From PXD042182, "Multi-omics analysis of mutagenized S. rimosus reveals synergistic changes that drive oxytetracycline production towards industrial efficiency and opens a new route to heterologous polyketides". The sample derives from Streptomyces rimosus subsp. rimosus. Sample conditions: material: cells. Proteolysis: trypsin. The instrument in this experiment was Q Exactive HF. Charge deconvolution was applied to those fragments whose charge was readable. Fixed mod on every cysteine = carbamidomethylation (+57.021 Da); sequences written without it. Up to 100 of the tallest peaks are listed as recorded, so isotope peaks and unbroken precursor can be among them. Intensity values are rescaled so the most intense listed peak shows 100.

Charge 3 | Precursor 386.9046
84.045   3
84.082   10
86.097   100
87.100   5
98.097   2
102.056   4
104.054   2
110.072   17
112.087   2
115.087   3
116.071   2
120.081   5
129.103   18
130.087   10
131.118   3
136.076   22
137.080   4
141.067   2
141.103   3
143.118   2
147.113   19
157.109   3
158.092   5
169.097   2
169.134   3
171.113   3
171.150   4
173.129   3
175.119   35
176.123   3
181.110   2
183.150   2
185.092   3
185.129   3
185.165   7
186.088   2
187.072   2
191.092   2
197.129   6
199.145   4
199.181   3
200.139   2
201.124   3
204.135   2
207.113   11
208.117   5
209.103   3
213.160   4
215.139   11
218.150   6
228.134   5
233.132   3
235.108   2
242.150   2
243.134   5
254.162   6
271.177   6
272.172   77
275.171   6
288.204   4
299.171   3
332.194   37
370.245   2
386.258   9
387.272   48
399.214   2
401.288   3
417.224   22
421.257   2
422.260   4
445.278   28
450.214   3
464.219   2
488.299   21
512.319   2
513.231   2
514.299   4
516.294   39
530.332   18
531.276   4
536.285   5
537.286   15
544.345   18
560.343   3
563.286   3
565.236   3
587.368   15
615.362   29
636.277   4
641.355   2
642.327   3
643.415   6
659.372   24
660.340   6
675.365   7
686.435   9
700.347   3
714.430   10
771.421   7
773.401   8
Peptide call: RPYVVVLGGAK - very high, 99%
Mods: none; Theoretical neutral mass: 1157.6921 Da; Mass error: -0.1 ppm; Explained intensity: 52%; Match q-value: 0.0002; Protein's organism: Streptomyces rimosus; Measured neutral mass: 1157.692 Da; Order taken from the database: R1-P2
Annotated peaks:
147.113	y1+
218.150	y2+
275.171	y3+
332.194	y4+
445.278	y5+
544.345	y6+
643.415	y7+
254.162	b2+
417.224	b3+
516.294	b4+
615.362	b5+
714.430	b6+
129.103	y1-H2O+
130.087	y1-NH3+
200.139	y2-H2O+
201.124	y2-NH3+
399.214	b3-H2O+
488.299	a4+
587.368	a5+
686.435	a6+
143.118	LG-CO internal
171.113	LG internal
171.150	VV-CO internal
185.165	VL-CO internal
186.088	GGA internal
199.145	VV internal
213.160	VL internal
228.134	LGG internal
299.171	LGGA internal
84.082	imm(K-NH3)
86.097	imm(L/I)
112.087	imm(R-NH3)
136.076	imm(Y)
87.100	imm(L/I) isotope
137.080	imm(Y) isotope